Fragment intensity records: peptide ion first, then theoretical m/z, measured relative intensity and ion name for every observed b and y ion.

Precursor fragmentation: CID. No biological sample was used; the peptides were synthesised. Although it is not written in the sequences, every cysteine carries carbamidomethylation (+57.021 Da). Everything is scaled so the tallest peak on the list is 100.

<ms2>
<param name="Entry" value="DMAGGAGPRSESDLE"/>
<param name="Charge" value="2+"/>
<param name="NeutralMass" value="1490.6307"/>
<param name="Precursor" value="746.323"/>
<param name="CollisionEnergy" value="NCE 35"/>
<moz>247.075 261.145 318.112 375.133 376.171 407.187 432.155 463.203 495.230 503.192 515.225 558.741 559.260 560.213 587.770 592.246 616.254 623.289 657.266 672.796 679.278 688.809 813.367 835.379 900.399 932.432 989.453 1029.442 1060.491 1116.474 1117.512 1174.533 1231.501 1245.571 1344.585</moz>
<I>2 3 3 3 2 1 2 3 1 7 3 3 3 5 7 3 28 28 4 100 6 15 8 1 4 11 24 8 7 5 10 18 13 3 4</I>
<annotation>"b2" "y2" "b3" "b4" "y3" "b9++" "b5" "y4" "y9++" "b6" "b11++" "b12++" "y11++" "b7" "y12++" "y5" "b13++" "y13++" "b8" "b14++" "y6" "y14++" "b9" "y7" "b10" "y8" "y9" "b11" "y10" "b12" "y11" "y12" "b13" "y13" "b14"</annotation>
</ms2>

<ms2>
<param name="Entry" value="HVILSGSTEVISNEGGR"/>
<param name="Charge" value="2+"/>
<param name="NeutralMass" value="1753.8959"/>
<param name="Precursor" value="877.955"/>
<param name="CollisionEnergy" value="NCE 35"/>
<moz>289.162 350.219 398.222 416.220 418.204 463.303 512.277 531.265 532.247 550.335 568.819 603.291 607.356 612.335 619.279 646.807 669.357 694.388 703.350 732.363 762.389 795.436 809.426 831.432 924.479 960.474 1023.547 1061.522 1136.631 1148.554 1205.576 1223.663 1292.608 1337.706 1405.692 1466.749 1518.776 1523.770 1580.792 1617.844</moz>
<I>5 24 1 1 6 27 2 2 25 20 1 3 13 3 74 3 1 17 4 53 6 10 5 39 19 26 40 30 52 29 84 12 97 5 72 7 100 2 4 8</I>
<annotation>"y3" "b3" "b8++" "y8++" "y4" "b4" "b10++" "y10++" "y5" "b5" "b11++" "y12++" "b6" "b12++" "y6" "y13++" "b13++" "b7" "y14++" "y7" "b15++" "b8" "y16++" "y8" "b9" "y9" "b10" "y10" "b11" "y11" "y12" "b12" "y13" "b13" "y14" "b14" "y15" "b15" "b16" "y16"</annotation>
</ms2>

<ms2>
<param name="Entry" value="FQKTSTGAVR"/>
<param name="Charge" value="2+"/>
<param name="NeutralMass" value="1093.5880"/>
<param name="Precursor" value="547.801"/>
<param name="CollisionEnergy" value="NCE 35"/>
<moz>175.119 252.150 274.187 276.134 296.658 345.224 346.190 347.182 402.246 404.229 410.238 411.211 474.267 503.294 505.277 590.326 592.309 691.373 693.357 750.378 819.468 821.415 920.484 947.527</moz>
<I>3 1 2 48 1 1 4 1 12 11 70 2 13 14 15 35 3 100 5 1 82 2 4 1</I>
<annotation>"y1" "y5++" "y2" "b2" "b5++" "y3" "y7++" "b6++" "y4" "b3" "y8++" "b8++" "y9++" "y5" "b4" "y6" "b5" "y7" "b6" "b7" "y8" "b8" "b9" "y9"</annotation>
</ms2>

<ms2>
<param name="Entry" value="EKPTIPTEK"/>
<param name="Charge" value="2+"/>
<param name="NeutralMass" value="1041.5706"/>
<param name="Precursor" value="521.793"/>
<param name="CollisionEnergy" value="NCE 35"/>
<moz>147.113 258.145 276.155 285.168 294.174 344.697 355.198 377.203 384.219 393.224 448.740 456.245 457.271 474.256 569.329 587.340 666.382 688.388 767.430 785.440 896.472 913.535</moz>
<I>1 2 1 1 1 1 1 1 1 10 1 2 7 18 2 2 1 2 3 100 1 1</I>
<annotation>"y1" "b2" "y2" "b5++" "y5++" "y6++" "b3" "y3" "b7++" "y7++" "b8++" "b4" "y8++" "y4" "b5" "y5" "b6" "y6" "b7" "y7" "b8" "y8"</annotation>
</ms2>

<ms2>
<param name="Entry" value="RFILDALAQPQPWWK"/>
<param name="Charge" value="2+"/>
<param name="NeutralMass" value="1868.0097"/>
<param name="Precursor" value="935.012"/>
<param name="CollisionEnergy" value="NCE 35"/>
<moz>333.192 415.250 417.261 485.251 514.798 519.271 530.345 563.324 577.311 616.324 627.354 645.372 670.343 675.880 716.409 744.383 783.427 829.493 841.436 861.959 900.530 969.494 1028.589 1040.531 1125.641 1153.615 1224.652 1253.700 1339.679 1350.753 1452.763 1536.832 1565.848 1712.916 1722.911</moz>
<I>10 2 3 5 1 6 5 1 1 65 5 71 2 2 10 8 5 22 66 32 36 4 96 16 6 11 62 100 5 5 5 32 3 2 13</I>
<annotation>"y2" "b7++" "b3" "y7++" "b9++" "y3" "b4" "b10++" "y9++" "y4" "b11++" "b5" "y11++" "b12++" "b6" "y5" "y13++" "b7" "y6" "b14++" "b8" "y7" "b9" "y8" "b10" "y9" "y10" "b11" "y11" "b12" "y12" "b13" "y13" "y14" "b14"</annotation>
</ms2>

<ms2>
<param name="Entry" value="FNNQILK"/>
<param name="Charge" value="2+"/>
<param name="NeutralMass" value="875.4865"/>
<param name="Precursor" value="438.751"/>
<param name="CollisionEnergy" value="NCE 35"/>
<moz>147.113 251.173 260.197 262.119 308.195 365.216 373.281 376.162 501.340 504.220 615.382 617.304 729.425 730.388</moz>
<I>31 1 35 39 1 3 13 3 10 7 100 17 31 43</I>
<annotation>"y1" "y4++" "y2" "b2" "y5++" "y6++" "y3" "b3" "y4" "b4" "y5" "b5" "y6" "b6"</annotation>
</ms2>

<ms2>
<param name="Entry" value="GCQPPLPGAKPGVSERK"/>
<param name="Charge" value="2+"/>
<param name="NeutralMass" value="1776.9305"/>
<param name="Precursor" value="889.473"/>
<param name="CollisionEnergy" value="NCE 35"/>
<moz>303.214 346.118 432.257 443.171 486.285 519.289 540.224 552.287 563.322 618.357 619.864 630.332 653.308 668.391 675.378 716.917 738.369 750.360 772.431 780.946 807.382 816.420 878.419 900.526 971.563 1006.514 1028.585 1103.567 1125.637 1160.588 1238.722 1259.656 1335.774 1346.688 1432.827 1475.731 1560.886</moz>
<I>2 2 1 1 1 5 1 1 2 2 3 1 36 4 2 100 1 1 50 3 3 7 4 5 2 4 2 1 49 1 2 3 10 1 11 3 1</I>
<annotation>"y2" "b3" "y3" "b4" "y9++" "y4" "b5" "b11++" "y11++" "y5" "y12++" "b13++" "b6" "y13++" "y6" "y14++" "b15++" "b7" "y7" "y15++" "b8" "b16++" "b9" "y8" "y9" "b10" "y10" "b11" "y11" "b12" "y12" "b13" "y13" "b14" "y14" "b15" "y15"</annotation>
</ms2>

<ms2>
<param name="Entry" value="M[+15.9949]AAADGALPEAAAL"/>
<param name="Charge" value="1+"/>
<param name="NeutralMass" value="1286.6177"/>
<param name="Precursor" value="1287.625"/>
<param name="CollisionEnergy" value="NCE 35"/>
<moz>361.154 474.256 476.181 533.202 571.309 604.240 684.393 717.324 755.430 812.451 814.376 927.478 943.419 998.515 1014.456 1069.552 1085.493 1140.589 1156.530</moz>
<I>1 1 2 1 87 7 27 65 2 14 3 6 15 9 37 7 80 1 100</I>
<annotation>"b4" "y5" "b5" "b6" "y6" "b7" "y7" "b8" "y8" "y9" "b9" "y10" "b10" "y11" "b11" "y12" "b12" "y13" "b13"</annotation>
</ms2>

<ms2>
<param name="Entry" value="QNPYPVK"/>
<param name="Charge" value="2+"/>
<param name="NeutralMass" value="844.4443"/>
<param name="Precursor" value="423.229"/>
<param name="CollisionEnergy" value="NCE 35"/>
<moz>147.113 243.109 246.181 253.652 302.179 359.200 503.225 506.297 600.278 603.350 699.346 717.393</moz>
<I>2 1 1 1 1 2 1 1 2 6 8 100</I>
<annotation>"y1" "b2" "y2" "y4++" "y5++" "y6++" "b4" "y4" "b5" "y5" "b6" "y6"</annotation>
</ms2>